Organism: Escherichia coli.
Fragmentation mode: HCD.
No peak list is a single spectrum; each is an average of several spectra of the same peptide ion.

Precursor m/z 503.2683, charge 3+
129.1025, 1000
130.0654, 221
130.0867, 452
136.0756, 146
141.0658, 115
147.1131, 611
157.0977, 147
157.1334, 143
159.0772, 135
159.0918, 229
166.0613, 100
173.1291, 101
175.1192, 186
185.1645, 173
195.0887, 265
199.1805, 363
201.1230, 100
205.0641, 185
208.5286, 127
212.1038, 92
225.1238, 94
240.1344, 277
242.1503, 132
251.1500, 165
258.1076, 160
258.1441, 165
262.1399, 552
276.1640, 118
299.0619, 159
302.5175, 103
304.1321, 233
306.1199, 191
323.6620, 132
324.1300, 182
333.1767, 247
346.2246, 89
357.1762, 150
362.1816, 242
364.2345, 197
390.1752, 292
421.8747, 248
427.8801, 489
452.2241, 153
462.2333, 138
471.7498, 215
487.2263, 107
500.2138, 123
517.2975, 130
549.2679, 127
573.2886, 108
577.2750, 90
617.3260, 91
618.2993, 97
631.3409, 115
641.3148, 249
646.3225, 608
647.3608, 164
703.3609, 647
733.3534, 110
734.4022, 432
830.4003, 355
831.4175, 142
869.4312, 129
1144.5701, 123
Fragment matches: 147.1131 y1 +K | 462.2333 y3 +WE | 549.2679 y4 +S | 646.3225 y5 +P | 323.6620 y5²⁺ | 733.3534 y6 +S | 830.4003 y7 +P | 1144.5701 y10 +GEK | 641.3148 y11²⁺ +H | 427.8801 y11³⁺ | 364.2345 b3 +LLH | 129.1025 y1-H2O | 130.0867 y1-NH3 | 258.1441 y2-H2O | 130.0654 y2-NH3²⁺ | 346.2246 b3-H2O | 471.7498 b9-NH3²⁺ | 199.1805 a2 | 306.1199 internal HGE-H2O | 324.1300 internal HGE | 452.2241 internal HGEK | 500.2138 internal PSWE | 159.0918 Imm-W | 831.4175 y7 M+1
Proposed sequence: LLHGEKPSPSWEK - 99%
Modifications: none | Matched intensity: 48% | Bonds covered: 8 of 12 | Order not shown by the fragments: G4-K6, W11-E12